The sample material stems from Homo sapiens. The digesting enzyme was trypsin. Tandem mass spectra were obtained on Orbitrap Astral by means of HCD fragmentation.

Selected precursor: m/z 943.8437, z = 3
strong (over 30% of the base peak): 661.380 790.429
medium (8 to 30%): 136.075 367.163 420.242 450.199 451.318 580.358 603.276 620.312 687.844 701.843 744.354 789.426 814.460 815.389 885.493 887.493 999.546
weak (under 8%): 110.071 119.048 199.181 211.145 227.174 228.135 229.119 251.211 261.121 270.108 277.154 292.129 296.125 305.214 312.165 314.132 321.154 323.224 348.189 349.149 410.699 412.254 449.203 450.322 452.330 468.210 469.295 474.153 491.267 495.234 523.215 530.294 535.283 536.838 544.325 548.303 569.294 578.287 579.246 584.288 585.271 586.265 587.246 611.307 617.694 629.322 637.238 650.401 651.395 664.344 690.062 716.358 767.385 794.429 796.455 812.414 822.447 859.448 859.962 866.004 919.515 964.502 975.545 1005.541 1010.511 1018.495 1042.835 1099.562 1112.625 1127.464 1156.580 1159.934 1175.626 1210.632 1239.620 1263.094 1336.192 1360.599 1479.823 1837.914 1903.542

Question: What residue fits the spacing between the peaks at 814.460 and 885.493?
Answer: The residue matching the gap of 71.033 is alanine (A), residue mass 71.037.

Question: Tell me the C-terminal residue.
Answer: Lysine, i.e. K.

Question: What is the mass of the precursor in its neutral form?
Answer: Taking the proton mass 1.00728 off the m/z and then multiplying by 3 gives 2828.509 Da.

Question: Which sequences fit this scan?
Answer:
* [TMTpro]-DAGIEPGPDTYLALLNAYAEK[TMTpro] (high)

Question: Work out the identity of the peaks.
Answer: 136.075 -> imm. Y, 199.181 -> internal-LL-28, 227.174 -> internal-LL, 228.135 -> internal-LN, 270.108 -> internal-GPD, 277.154 -> internal-YL, 296.125 -> internal-PDT-18, 305.214 -> tag ion, 314.132 -> internal-PDT, 348.189 -> internal-YLA, 349.149 -> internal-NAY, 367.163 -> internal-PGPD, 412.254 -> internal-ALLN, 420.242 -> b1, 451.318 -> y1, 468.210 -> internal-PGPDT, 491.267 -> y6-18^2+, 530.294 -> b3-18, 548.303 -> b3, 580.358 -> y2, 651.395 -> y3, 661.380 -> b4, 790.429 -> b5, 796.455 -> y4-18, 814.460 -> y4, 885.493 -> y5, 887.493 -> b6, 999.546 -> y6, 1112.625 -> y7, 1156.580 -> b9, 1239.620 -> b10-18

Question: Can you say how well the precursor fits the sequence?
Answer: The expected m/z is 943.8437, making the error 0.0 ppm.

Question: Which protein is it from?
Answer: Leucine-rich PPR motif-containing protein, mitochondrial (LRPPRC, P42704), residues 260 to 280.

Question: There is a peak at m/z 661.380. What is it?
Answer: Peak m/z 661.380 -> b4: the first 4 residues (DAGI), charge 1+.